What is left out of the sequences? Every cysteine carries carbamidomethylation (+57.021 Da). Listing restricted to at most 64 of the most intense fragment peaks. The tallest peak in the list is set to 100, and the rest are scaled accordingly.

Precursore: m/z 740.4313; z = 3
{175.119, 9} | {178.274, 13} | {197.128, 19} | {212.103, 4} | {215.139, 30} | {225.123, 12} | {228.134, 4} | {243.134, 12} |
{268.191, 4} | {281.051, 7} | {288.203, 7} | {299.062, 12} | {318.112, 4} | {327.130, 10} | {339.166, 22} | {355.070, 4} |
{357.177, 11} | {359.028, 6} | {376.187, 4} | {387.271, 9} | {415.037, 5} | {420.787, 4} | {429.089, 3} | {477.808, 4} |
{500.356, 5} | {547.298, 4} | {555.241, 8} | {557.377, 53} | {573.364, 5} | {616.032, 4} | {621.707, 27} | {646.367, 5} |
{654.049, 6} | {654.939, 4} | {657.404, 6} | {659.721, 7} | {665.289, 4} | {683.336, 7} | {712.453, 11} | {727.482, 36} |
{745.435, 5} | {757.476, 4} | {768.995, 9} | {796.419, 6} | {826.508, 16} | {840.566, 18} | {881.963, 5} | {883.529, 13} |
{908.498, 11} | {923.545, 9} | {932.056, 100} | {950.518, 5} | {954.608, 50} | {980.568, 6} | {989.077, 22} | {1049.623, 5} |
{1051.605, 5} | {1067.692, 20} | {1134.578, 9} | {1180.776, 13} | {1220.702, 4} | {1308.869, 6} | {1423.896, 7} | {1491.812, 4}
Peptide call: ELNPNDIDKLINLK(ac)GLVLR
Reliability: 90%
Calculated mass: 2218.2685 Da | Precursor error: +1.6 ppm | Cleavages seen: 17 of 18 | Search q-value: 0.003 | From protein: DNA replication licensing factor MCM4 (MCM4, P30665) | Position in protein: 316-334 | Observed mass: 2218.272 Da | Order not shown by the fragments: E1-L2
Fragment assignments:
175.12  y1
212.10  int(NP)
215.14  a2
225.12  b2-H2O
228.13  int(LN)
243.13  b2
288.20  y2
327.13  int(PND)
339.17  b3-H2O
357.18  b3
387.27  y3
420.79  y7++
477.81  y8++
500.36  y4
555.24  int(PNDID)
557.38  y5
621.71  y16+++
654.94  y11++
659.72  y17+++
665.29  b6-H2O
683.34  int(PNDIDK)
712.45  y12++
727.48  y6
769.00  y13++
826.51  y14++
840.57  y7
883.53  y15++
908.50  b16-NH3++
923.55  y16-NH3++
932.06  y16++
954.61  y8
980.57  y17-NH3++
989.08  y17++
1067.69  y9
1134.58  b10-H2O
1180.78  y10
1308.87  y11
1423.90  y12

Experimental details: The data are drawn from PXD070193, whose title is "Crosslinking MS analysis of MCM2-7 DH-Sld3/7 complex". The biological source of the sample is Saccharomyces cerevisiae. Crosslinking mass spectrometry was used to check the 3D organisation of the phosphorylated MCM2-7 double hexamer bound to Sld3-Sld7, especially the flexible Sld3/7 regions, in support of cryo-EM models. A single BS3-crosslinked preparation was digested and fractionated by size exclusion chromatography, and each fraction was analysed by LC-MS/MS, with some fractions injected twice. Sample conditions: run type: fraction series; material: purified MCM2-7 double hexamer-Sld3/Sld7 protein complex; treatment: BS3 crosslinking; dose: 5 mM BS3; extract: tryptic peptides, size exclusion enriched crosslinked peptides; fraction: SEC fraction 8. Digestion of the proteins employed trypsin. The peptides were measured on Orbitrap Fusion Lumos.